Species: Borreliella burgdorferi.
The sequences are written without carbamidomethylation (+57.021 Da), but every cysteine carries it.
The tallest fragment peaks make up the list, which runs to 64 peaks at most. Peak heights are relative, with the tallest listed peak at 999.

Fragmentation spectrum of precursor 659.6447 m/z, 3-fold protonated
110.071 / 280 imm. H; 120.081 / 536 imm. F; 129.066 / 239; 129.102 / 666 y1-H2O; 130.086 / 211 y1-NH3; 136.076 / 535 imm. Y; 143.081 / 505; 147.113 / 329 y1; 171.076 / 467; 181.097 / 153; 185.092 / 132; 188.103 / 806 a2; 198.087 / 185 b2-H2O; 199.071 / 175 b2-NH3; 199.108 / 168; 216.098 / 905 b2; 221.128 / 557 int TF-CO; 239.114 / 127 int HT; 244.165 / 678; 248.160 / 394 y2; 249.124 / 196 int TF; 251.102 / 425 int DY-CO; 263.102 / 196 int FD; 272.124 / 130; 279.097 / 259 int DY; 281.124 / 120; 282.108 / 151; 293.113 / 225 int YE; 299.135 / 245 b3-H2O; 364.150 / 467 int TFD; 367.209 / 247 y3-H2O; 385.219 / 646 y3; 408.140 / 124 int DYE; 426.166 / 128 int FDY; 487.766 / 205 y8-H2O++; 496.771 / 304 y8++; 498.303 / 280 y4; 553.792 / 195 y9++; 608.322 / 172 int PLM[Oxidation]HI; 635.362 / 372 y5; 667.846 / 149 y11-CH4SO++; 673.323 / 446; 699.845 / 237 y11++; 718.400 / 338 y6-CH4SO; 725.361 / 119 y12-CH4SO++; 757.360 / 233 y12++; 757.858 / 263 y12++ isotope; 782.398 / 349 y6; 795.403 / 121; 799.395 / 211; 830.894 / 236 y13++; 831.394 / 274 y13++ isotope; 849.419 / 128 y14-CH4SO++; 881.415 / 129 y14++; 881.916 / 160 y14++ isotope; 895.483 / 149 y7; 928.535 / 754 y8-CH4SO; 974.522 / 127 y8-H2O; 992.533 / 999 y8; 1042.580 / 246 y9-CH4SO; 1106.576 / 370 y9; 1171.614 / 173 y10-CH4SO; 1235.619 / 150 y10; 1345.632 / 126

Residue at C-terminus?
Lysine, i.e. K.

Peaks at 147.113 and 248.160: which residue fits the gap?
The gap comes to 101.047. The residue that fits is threonine (T), residue mass 101.048.

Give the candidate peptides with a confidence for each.
NTTFDYENPLM[Oxidation]HIHTK [99%]

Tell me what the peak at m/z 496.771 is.
m/z 496.771 is due to y8++, that is, the last 8 residues (PLMHIHTK), charge 2+.

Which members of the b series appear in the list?
b2.

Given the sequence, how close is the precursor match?
We calculate m/z 659.6439, so the error is +1.2 ppm.